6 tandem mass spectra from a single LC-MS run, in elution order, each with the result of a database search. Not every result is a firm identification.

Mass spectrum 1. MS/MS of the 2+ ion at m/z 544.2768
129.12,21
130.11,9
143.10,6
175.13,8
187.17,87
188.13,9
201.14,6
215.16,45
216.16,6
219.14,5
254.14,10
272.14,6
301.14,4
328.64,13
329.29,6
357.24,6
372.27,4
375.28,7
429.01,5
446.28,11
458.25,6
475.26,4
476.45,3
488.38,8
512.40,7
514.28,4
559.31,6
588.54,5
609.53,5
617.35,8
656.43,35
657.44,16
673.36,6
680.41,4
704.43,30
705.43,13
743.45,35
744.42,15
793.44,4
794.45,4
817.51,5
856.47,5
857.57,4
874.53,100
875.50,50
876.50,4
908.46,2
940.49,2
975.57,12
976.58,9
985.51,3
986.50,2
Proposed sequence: unidentified

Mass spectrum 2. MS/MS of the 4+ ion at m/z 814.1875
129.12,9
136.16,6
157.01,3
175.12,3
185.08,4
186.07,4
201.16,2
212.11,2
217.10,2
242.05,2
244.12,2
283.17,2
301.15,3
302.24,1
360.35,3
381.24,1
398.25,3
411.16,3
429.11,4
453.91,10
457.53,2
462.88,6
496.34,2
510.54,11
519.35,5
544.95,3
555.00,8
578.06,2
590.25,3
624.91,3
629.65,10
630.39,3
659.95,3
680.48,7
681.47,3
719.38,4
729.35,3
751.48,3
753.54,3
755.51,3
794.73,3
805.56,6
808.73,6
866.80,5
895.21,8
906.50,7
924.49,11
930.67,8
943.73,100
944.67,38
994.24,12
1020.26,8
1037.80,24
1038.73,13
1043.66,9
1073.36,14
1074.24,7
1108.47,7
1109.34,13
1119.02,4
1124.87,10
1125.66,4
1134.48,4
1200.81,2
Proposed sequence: none found

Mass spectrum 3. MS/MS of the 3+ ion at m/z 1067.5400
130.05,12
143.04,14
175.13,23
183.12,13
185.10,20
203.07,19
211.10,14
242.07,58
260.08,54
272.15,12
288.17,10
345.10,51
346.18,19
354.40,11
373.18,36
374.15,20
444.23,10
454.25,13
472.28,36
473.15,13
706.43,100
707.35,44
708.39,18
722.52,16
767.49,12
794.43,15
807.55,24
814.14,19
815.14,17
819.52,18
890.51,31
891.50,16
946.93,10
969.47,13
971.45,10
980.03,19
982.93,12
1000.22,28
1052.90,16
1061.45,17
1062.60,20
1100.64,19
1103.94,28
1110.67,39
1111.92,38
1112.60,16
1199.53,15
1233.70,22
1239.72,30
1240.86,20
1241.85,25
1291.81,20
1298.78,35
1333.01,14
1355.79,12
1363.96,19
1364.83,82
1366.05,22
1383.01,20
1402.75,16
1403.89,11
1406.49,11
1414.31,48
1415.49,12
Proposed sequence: not identified

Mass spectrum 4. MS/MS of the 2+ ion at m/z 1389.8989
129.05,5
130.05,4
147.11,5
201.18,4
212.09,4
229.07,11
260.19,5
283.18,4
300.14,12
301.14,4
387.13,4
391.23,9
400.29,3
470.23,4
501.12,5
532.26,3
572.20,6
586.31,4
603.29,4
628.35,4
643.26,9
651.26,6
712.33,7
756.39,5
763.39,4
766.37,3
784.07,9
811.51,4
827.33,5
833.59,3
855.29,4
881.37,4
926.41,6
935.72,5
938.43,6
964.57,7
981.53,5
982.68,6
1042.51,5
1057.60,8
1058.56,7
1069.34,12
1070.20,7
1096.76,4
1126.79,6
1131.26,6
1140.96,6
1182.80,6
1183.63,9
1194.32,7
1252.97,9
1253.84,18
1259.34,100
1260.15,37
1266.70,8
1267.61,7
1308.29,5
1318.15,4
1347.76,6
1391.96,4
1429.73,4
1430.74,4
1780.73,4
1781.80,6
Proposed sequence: not identified

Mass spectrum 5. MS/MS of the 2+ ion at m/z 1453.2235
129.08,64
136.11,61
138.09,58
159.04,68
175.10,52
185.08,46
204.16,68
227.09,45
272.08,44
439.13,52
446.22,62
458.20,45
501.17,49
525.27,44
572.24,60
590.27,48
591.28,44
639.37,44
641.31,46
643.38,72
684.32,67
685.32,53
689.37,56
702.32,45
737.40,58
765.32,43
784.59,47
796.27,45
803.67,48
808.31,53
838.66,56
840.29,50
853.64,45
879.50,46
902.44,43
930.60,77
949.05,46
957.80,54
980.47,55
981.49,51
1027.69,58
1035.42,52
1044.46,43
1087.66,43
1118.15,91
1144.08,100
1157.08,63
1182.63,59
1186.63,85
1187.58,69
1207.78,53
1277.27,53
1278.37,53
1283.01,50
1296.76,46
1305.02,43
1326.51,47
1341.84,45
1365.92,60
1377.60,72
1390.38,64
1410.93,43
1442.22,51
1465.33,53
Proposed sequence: none found

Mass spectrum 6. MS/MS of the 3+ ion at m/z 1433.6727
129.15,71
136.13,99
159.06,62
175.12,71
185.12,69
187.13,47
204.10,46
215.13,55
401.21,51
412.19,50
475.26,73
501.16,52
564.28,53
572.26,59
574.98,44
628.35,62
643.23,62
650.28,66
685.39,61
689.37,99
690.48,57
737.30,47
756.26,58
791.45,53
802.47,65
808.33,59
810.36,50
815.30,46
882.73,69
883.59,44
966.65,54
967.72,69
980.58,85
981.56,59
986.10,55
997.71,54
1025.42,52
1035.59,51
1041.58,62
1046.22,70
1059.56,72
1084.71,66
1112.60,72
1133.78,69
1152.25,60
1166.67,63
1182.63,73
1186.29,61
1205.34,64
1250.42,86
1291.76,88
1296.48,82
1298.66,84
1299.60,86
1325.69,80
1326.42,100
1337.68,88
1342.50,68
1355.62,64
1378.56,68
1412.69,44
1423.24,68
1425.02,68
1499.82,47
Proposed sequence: no peptide assigned

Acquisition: The sample was prepared from Mus musculus. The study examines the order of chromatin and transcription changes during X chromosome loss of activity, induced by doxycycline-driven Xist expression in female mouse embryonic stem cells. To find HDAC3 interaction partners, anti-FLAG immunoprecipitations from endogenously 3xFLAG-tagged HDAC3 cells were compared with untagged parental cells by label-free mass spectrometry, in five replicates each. The protease used was trypsin. Spectra were acquired by HCD fragmentation; the instrument was Orbitrap Fusion. Fragment tolerance: 0.5 m/z.